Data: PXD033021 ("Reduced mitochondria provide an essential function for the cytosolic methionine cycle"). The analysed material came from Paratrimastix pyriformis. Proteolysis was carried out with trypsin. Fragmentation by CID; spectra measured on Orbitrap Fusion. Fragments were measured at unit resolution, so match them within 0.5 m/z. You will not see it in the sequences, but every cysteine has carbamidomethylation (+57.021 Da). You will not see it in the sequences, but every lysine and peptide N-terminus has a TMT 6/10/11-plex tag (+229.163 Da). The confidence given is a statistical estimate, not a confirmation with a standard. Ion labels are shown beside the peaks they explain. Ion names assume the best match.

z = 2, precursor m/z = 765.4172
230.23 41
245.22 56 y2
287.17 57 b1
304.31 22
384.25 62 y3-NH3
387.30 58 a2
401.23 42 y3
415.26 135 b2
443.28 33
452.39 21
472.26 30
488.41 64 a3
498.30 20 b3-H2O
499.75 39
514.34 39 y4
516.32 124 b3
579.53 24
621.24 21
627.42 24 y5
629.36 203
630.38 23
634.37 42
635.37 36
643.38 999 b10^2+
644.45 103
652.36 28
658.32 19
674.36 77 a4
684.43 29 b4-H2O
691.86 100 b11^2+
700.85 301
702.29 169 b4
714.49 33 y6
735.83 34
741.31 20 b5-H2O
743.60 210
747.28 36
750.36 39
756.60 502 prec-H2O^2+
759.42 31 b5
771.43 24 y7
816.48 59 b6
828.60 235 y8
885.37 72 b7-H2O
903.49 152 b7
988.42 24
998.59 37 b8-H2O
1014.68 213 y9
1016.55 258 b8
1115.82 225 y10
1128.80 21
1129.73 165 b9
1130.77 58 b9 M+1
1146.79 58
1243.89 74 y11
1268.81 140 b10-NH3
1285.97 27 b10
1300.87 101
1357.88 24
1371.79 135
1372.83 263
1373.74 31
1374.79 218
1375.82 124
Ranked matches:
1. GQTWGGSLIRPE	confident
Mods: only the fixed ones; Monoisotopic mass: 1528.8201 Da; Precursor mass error: -0.2 ppm; Share of listed intensity explained: 66%; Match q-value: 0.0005; Residues whose order the peaks leave open: none